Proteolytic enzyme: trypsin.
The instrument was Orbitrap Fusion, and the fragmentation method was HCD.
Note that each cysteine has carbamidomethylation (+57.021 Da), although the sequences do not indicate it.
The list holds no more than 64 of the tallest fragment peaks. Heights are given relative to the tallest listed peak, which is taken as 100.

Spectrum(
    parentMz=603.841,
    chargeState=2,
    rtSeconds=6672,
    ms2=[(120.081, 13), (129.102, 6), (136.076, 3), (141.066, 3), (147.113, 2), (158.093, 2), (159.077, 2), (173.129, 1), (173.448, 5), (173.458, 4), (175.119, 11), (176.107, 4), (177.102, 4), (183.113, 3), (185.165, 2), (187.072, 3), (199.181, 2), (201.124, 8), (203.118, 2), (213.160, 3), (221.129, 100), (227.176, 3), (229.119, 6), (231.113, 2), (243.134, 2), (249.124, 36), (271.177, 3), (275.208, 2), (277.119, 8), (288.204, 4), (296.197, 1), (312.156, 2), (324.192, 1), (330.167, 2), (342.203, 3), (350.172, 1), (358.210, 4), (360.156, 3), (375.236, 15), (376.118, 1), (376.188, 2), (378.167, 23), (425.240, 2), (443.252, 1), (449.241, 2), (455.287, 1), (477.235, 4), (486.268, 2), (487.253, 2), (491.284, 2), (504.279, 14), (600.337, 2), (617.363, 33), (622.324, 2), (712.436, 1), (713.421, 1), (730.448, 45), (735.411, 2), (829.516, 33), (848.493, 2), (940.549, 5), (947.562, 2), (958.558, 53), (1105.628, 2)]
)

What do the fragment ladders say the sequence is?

Since the precursor at m/z 603.841 has charge 2+, its neutral mass is 1205.667 Da.

y series from the C-terminal end, starting value H2O + H+ (19.018):
y1 175.119: +156.101 = R
y2 288.204: +113.085 = L/I
y3 375.236: +87.032 = S
y4 504.279: +129.043 = E
y5 617.363: +113.084 = L/I
y6 730.448: +113.085 = L/I
y7 829.516: +99.068 = V
y8 958.558: +129.042 = E
y9 1105.628: +147.070 = F
Beyond the last y ion, up to the whole peptide (MH+): 101.05 = T

b series | from N-terminus | start H+ (1.007):
b2 249.124: +248.117 = maybe F + T; order not shown
b3 378.167: +129.043 = E
b4 477.235: +99.068 = V

The spectrum is assigned to TFEVILESLR, calculated mass 1205.666 Da. The ladders do not distinguish L from I.

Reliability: 0.99
Ions assigned:
175.119,y1
288.204,y2
375.236,y3
504.279,y4
617.363,y5
730.448,y6
829.516,y7
958.558,y8
1105.628,y9
249.124,b2
378.167,b3
477.235,b4
158.093,y1-NH3
271.177,y2-NH3
358.210,y3-NH3
486.268,y4-H2O
487.253,y4-NH3
600.337,y5-NH3
712.436,y6-H2O
713.421,y6-NH3
940.549,y8-H2O
231.113,b2-H2O
360.156,b3-H2O
221.129,a2
350.172,a3
449.241,a4
173.129,int(SL-CO)
183.113,int(SL-H2O)
185.165,int(VI-CO)
199.181,int(IL-CO)
201.124,int(SL)
213.160,int(VI)
227.176,int(IL)
229.119,int(EV)
243.134,int(LE)
277.119,int(FE)
312.156,int(LES-H2O)
324.192,int(EVI-H2O)
330.167,int(LES)
342.203,int(EVI)
376.188,int(FEV)
443.252,int(ILES)
455.287,int(EVIL)
120.081,imm(F)